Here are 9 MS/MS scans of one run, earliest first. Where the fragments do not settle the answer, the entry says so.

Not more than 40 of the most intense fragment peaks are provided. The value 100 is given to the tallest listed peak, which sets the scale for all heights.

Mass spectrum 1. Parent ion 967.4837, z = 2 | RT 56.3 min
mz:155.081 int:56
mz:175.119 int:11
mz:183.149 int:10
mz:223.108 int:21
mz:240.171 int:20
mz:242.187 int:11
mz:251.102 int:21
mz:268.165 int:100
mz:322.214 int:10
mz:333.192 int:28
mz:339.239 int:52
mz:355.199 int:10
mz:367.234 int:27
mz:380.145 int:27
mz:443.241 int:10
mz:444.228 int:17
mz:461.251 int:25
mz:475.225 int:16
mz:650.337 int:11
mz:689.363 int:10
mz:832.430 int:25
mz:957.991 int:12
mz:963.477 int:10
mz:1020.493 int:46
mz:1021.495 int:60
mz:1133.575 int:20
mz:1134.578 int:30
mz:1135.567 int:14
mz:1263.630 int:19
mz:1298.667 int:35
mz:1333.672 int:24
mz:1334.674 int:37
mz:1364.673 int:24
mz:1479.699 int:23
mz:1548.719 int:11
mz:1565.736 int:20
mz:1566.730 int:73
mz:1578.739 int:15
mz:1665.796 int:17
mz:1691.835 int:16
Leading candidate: GPLVSDTEIGMGNTVQWK with an M+2 precursor, 99%
Chemical formula: C84H134N22O28S
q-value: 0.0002
Identified fragments: 333.192 y2; 461.251 y3; 832.430 y7; 963.477 y8; 1020.493 y9; 1133.575 y10; 1565.736 y14; 155.081 b2; 268.165 b3; 367.234 b4; 443.241 y3-H2O; 444.228 y3-NH3; 240.171 a3; 339.239 a4; 1021.495 y9 iso1; 1134.578 y10 iso1; 1566.730 y14 iso1

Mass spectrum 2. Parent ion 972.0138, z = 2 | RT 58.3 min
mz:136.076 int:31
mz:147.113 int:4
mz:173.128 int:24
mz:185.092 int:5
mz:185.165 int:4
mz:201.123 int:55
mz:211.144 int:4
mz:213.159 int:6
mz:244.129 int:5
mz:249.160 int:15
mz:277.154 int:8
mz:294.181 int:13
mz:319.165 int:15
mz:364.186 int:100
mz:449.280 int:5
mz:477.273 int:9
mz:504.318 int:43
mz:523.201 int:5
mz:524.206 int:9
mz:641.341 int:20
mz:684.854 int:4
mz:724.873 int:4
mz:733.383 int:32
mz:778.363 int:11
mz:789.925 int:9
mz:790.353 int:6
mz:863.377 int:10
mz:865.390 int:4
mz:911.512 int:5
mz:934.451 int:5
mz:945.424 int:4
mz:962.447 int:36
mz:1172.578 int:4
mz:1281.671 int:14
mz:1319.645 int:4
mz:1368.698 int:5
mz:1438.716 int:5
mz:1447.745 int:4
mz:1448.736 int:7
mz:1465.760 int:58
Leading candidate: TVYLPSPSWGNHVPIFK with an M+1 precursor, 99%
Chemical formula: C94H136N22O23
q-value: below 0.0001
Organism: Psylliodes chrysocephalus
Identified fragments: 147.113 y1; 294.181 y2; 504.318 y4; 911.512 y8; 1281.671 y11; 641.341 y11++; 1368.698 y12; 684.854 y12++; 1465.760 y13; 733.383 y13++; 789.925 y14++; 201.123 b2; 364.186 b3; 477.273 b4; 1438.716 b13; 277.154 y2-NH3; 1447.745 y13-H2O; 1448.736 y13-NH3; 724.873 y13-NH3++; 173.128 a2; 185.092 internal PS; 211.144 internal LP; 136.076 immonium Y

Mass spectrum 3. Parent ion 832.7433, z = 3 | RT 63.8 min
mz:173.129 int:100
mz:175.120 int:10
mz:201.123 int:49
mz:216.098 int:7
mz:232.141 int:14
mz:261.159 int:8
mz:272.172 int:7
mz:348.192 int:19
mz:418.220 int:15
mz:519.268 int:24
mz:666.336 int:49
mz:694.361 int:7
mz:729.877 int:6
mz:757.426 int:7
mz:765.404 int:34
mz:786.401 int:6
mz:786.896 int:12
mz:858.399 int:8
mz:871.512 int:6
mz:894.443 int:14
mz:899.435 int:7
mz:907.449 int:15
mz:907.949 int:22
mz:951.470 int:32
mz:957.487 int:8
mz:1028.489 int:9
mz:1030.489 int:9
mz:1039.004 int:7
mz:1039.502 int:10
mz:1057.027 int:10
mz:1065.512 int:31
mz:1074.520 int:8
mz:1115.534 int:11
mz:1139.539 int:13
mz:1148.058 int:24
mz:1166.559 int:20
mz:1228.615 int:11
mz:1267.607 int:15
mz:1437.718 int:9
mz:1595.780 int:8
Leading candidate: TVFAGWTHSAGLTTNGEVFTWGR with an M+1 precursor, 99%
Chemical formula: C114H163N31O33
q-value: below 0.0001
Organism: Psylliodes chrysocephalus
Identified fragments: 175.120 y1; 232.141 y2; 418.220 y3; 519.268 y4; 666.336 y5; 765.404 y6; 894.443 y7; 951.470 y8; 1065.512 y9; 1166.559 y10; 1267.607 y11; 1437.718 y13; 1595.780 y15; 1039.004 y19++; 1074.520 y20++; 1148.058 y21++; 201.123 b2; 348.192 b3; 1115.534 b11; 1228.615 b12; 1039.502 b20++; 1139.539 y21-NH3++; 1030.489 b20-H2O++; 173.129 a2; 216.098 internal TN

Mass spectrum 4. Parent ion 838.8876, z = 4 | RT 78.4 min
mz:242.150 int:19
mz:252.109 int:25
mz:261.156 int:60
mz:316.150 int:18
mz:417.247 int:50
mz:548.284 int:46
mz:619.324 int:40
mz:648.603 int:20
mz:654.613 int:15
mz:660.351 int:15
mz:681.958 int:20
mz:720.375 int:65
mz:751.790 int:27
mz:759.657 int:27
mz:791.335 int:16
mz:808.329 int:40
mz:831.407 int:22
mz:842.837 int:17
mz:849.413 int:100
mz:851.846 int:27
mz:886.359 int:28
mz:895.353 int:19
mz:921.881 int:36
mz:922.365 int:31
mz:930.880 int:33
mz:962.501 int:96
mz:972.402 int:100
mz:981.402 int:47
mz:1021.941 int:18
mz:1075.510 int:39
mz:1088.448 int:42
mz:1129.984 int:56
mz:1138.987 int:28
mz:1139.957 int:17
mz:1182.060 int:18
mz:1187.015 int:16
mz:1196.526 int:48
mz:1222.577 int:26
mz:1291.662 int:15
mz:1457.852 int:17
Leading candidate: NHEGNIFDC(+57.02)HDYLSSATVDTLLETAMGVNK with an M+1 precursor, 99%
Chemical formula: C142H219N39O51S2
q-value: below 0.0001
Organism: Psylliodes chrysocephalus
Identified fragments: 261.156 y2; 417.247 y4; 548.284 y5; 619.324 y6; 720.375 y7; 849.413 y8; 962.501 y9; 1291.662 y12; 252.109 b2; 751.790 b12++; 808.329 b13++; 851.846 b14++; 895.353 b15++; 930.880 b16++; 981.402 b17++; 654.613 b17+++; 1088.448 b19++; 1138.987 b20++; 759.657 b20+++; 831.407 y8-H2O; 842.837 b14-H2O++; 886.359 b15-H2O++; 921.881 b16-H2O++; 922.365 b16-NH3++; 972.402 b17-H2O++; 1021.941 b18-H2O++; 1129.984 b20-H2O++; 1187.015 b21-NH3++; 316.150 internal TVD

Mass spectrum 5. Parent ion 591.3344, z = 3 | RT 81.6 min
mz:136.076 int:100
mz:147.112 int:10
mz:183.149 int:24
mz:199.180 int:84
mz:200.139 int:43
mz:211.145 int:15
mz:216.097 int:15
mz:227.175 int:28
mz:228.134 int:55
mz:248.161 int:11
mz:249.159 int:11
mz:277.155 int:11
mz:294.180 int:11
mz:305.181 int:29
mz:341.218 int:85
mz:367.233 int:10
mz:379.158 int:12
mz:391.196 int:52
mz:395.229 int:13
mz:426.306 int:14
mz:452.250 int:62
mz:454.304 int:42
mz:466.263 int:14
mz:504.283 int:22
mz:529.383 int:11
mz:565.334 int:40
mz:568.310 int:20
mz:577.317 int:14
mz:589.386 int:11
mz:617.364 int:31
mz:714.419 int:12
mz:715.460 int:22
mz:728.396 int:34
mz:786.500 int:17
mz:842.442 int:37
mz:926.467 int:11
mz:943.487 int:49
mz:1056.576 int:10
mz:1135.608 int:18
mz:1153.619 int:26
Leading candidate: IINLYPLTNYIFGTK with an M+2 precursor, 99%
Chemical formula: C86H132N18O22
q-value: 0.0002
Organism: Psylliodes chrysocephalus
Identified fragments: 147.112 y1; 248.161 y2; 305.181 y3; 452.250 y4; 565.334 y5; 728.396 y6; 842.442 y7; 943.487 y8; 1056.576 y9; 1153.619 y10; 577.317 y10++; 227.175 b2; 341.218 b3; 454.304 b4; 617.364 b5; 714.419 b6; 926.467 y8-NH3; 1135.608 y10-H2O; 568.310 y10-H2O++; 199.180 a2; 426.306 a4; 183.149 internal PL-CO; 200.139 internal IN-CO; 211.145 internal PL; 216.097 internal TN; 228.134 internal IN; 249.159 internal LY-CO; 277.155 internal LY; 379.158 internal TNY; 391.196 internal NLY; 504.283 internal INLY; 136.076 immonium Y

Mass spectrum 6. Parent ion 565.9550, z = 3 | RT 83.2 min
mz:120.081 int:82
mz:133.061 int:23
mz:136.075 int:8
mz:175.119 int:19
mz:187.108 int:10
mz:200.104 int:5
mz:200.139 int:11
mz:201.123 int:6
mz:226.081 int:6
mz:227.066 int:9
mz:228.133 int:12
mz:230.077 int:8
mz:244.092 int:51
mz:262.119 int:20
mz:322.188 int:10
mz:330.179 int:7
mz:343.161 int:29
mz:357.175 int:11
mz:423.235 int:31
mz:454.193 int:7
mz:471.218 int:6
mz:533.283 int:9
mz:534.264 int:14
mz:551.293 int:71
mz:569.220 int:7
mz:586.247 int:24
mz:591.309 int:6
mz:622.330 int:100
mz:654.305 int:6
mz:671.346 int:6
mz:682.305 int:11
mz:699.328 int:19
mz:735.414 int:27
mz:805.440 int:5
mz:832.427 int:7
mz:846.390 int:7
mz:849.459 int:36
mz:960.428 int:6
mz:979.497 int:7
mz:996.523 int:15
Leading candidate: DQLNDIFNLAQTFR with an M+1 precursor, 99%
Chemical formula: C75H115N21O24
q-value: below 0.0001
Organism: Psylliodes chrysocephalus
Identified fragments: 175.119 y1; 322.188 y2; 423.235 y3; 551.293 y4; 622.330 y5; 735.414 y6; 849.459 y7; 996.523 y8; 244.092 b2; 357.175 b3; 471.218 b4; 586.247 b5; 699.328 b6; 846.390 b7; 533.283 y4-H2O; 534.264 y4-NH3; 832.427 y7-NH3; 979.497 y8-NH3; 226.081 b2-H2O; 227.066 b2-NH3; 454.193 b4-NH3; 569.220 b5-NH3; 682.305 b6-NH3; 200.104 internal AQ; 200.139 internal LN-CO; 228.133 internal LN; 230.077 internal ND; 262.119 internal FN; 343.161 internal LND; 120.081 immonium F

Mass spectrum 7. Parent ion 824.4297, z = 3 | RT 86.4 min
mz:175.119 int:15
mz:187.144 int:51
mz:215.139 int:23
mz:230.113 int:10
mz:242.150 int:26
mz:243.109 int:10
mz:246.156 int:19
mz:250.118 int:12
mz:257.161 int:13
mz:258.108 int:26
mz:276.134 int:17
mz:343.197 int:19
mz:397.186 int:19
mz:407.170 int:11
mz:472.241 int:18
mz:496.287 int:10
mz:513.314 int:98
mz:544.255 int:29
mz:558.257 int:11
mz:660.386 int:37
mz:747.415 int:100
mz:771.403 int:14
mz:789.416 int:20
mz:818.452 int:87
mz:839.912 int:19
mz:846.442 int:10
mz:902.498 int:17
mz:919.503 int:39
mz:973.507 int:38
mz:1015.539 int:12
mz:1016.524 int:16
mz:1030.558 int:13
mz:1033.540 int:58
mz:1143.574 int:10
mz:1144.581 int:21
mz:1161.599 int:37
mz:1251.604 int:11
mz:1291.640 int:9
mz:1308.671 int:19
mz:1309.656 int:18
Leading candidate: TLQEFGLLQMFQNTASFPGIAR with an M+2 precursor, 99%
Chemical formula: C112H173N29O32S
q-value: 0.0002
Organism: Psylliodes chrysocephalus
Identified fragments: 175.119 y1; 246.156 y2; 513.314 y5; 257.161 y5++; 660.386 y6; 747.415 y7; 818.452 y8; 919.503 y9; 1033.540 y10; 215.139 b2; 343.197 b3; 472.241 b4; 789.416 b7; 902.498 b8; 1030.558 b9; 1161.599 b10; 1308.671 b11; 496.287 y5-NH3; 1015.539 y10-H2O; 1016.524 y10-NH3; 771.403 b7-H2O; 1144.581 b10-NH3; 1291.640 b11-NH3; 187.144 a2; 230.113 internal QE-CO; 242.150 internal LQ; 243.109 internal QN; 258.108 internal QE; 276.134 internal FQ

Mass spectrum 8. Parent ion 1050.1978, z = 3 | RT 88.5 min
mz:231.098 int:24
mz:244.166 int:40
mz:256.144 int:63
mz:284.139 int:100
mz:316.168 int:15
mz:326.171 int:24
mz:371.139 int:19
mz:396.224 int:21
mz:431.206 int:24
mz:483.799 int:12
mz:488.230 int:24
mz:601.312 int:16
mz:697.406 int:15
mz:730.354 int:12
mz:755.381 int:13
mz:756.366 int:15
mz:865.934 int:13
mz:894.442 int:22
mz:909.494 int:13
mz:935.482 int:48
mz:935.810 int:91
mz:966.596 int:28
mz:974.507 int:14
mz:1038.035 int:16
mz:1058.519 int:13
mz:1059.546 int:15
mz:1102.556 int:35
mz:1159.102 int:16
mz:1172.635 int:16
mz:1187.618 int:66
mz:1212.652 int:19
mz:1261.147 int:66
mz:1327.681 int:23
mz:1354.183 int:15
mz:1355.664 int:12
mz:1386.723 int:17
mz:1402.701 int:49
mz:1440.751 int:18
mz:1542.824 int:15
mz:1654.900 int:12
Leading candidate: ETIPWFGIEQEYTLLDMDLRPLGWPK with an M+1 precursor, 99%
Chemical formula: C148H219N33O41S
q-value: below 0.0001
Organism: Psylliodes chrysocephalus
Identified fragments: 244.166 y2; 697.406 y6; 966.596 y8; 483.799 y8++; 1212.652 y10; 1327.681 y11; 1440.751 y12; 1654.900 y14; 909.494 y15++; 1038.035 y17++; 1102.556 y18++; 1159.102 y19++; 1187.618 y20++; 1261.147 y21++; 1354.183 y22++; 1402.701 y23++; 935.482 y23+++; 231.098 b2; 326.171 b3-H2O; 756.366 b6-H2O; 256.144 internal PW-CO; 284.139 internal PW; 431.206 internal PWF; 488.230 internal PWFG; 601.312 internal PWFGI; 730.354 internal PWFGIE; 935.810 y23+++ iso1

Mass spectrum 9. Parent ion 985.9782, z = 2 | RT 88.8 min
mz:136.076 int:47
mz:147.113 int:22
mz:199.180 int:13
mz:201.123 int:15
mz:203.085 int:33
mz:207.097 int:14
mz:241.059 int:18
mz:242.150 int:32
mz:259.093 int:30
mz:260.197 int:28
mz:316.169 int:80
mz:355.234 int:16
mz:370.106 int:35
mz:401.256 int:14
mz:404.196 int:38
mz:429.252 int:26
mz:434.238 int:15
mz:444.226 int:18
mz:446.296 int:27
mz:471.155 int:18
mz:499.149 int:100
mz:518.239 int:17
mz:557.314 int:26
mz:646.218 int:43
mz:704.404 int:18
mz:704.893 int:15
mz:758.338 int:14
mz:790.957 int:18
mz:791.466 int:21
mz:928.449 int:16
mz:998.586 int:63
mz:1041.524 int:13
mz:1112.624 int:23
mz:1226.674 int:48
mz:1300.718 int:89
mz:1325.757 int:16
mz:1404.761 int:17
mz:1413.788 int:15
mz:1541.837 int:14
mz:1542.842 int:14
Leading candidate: C(+39.99)PEEFVNNPDNILSVLK, 75%
Identified fragments: 147.113 y1; 260.197 y2; 446.296 y4; 998.586 y9; 1112.624 y10; 1226.674 y11; 370.106 b3; 499.149 b4; 646.218 b5; 471.155 a4

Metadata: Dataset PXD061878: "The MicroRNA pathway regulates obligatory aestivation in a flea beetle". Sample organism: Psylliodes chrysocephalus. The sample: material: whole body, adult females (pool of 4). Digestion of the proteins employed trypsin. Peptides were fragmented with HCD and the spectra were recorded on Q Exactive.